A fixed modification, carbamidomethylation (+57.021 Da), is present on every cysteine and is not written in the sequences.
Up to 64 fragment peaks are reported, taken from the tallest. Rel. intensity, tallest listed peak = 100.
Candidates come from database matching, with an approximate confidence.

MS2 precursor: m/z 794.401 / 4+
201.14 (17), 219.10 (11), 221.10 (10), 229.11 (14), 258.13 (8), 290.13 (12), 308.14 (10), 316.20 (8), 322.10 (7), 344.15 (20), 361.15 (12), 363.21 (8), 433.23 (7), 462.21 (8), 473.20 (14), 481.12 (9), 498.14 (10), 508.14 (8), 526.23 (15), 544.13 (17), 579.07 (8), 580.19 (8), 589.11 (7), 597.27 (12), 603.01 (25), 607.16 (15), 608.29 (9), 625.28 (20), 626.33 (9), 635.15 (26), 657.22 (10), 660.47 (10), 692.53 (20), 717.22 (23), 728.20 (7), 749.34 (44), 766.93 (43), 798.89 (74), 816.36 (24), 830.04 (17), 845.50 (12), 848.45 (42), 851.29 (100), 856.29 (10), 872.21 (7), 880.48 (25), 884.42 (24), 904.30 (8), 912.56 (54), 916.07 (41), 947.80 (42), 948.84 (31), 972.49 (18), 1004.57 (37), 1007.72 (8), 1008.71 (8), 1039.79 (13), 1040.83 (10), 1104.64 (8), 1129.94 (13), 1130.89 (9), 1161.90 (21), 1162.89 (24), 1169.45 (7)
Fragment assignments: {"y2": 322.10, "y11++": 692.53, "y12++": 749.34, "y14++": 848.45, "y16++": 947.80, "y18++": 1039.79, "y20++": 1161.90, "b2": 221.10, "b3": 308.14, "b5": 526.23, "b6": 625.28, "y3-H2O": 433.23, "b3-H2O": 290.13, "b4-H2O": 361.15, "b5-H2O": 508.14, "a6": 597.27, "b6 isotope": 626.33}
Best candidate: YGSAFVPMDEALAQVVIDLSNRPHLEM[Oxidation]R (prob. 0.99)
Molecular formula: C139H220N38O43S2
Calculated monoisotopic mass: 3173.5638 Da

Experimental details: The sample was taken from Bacillus subtilis subsp. subtilis NCIB 3610 = ATCC 6051 = DSM 10. Sample details: strain: NCIB 3610; material: pellicle biofilm cells; time: 28 h. Proteins were proteolysed with trypsin. MS2 fragmentation method: HCD. Fragment tolerance: 0.5 m/z.